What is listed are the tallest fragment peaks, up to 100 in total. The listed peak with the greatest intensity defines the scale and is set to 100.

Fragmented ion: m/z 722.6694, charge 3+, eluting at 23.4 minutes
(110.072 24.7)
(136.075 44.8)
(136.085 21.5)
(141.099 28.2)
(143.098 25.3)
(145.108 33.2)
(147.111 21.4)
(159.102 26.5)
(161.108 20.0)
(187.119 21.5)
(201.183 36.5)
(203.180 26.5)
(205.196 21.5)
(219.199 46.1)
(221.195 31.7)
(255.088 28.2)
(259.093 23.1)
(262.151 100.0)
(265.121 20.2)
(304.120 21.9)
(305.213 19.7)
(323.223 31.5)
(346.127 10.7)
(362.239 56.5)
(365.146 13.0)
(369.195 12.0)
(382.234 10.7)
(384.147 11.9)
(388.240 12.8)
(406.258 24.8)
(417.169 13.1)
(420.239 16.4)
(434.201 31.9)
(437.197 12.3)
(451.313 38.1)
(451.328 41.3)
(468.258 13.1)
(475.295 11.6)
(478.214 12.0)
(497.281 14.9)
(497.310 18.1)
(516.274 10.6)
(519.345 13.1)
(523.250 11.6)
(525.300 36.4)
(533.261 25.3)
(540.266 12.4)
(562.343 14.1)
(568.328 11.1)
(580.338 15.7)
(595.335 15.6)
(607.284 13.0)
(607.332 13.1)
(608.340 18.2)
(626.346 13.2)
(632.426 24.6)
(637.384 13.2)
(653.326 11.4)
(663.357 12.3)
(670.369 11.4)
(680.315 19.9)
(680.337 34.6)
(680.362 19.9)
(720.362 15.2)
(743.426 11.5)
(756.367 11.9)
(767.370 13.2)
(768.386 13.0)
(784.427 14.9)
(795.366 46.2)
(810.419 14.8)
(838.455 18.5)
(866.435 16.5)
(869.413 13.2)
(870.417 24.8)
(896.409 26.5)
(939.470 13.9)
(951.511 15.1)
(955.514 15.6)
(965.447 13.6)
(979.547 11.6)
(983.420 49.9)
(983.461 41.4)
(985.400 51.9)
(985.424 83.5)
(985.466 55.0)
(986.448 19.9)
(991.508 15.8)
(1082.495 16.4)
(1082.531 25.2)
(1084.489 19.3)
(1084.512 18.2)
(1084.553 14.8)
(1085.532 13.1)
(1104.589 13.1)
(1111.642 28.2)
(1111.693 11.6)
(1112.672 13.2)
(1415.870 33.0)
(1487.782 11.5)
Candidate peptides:
  [iTRAQ8plex]-GYTEDDVVSTDFVGDSR (0.99)
Elemental formula: C85[13C]7H140N23[15N]O36; Theoretical neutral mass: 2165.0067 Da; Explained intensity: 24%; Bond coverage: 11 of 16; Termini: one end was not made by the enzyme
Peak identities: immonium Y = 136.075; y2 = 262.151; whole tag = 305.213; internal-TED = 346.127; b1 = 362.239; y4-17 = 417.169; y4 = 434.201; a2 = 497.310; b2 = 525.300; y5 = 533.261; b3-18 = 608.340; b3 = 626.346; y6 = 680.337; y7 = 795.366; b5 = 870.417; y8 = 896.409; y9-18 = 965.447; b7 = 1084.512

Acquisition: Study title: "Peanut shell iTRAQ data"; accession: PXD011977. The biological material was derived from Arachis hypogaea. Sample details: run type: fraction series; material: shell; extract: high-pH reversed-phase peptide fraction; itraq channels: mixed treatment conditions. Digested with trypsin. The peptides were measured on TripleTOF 5600.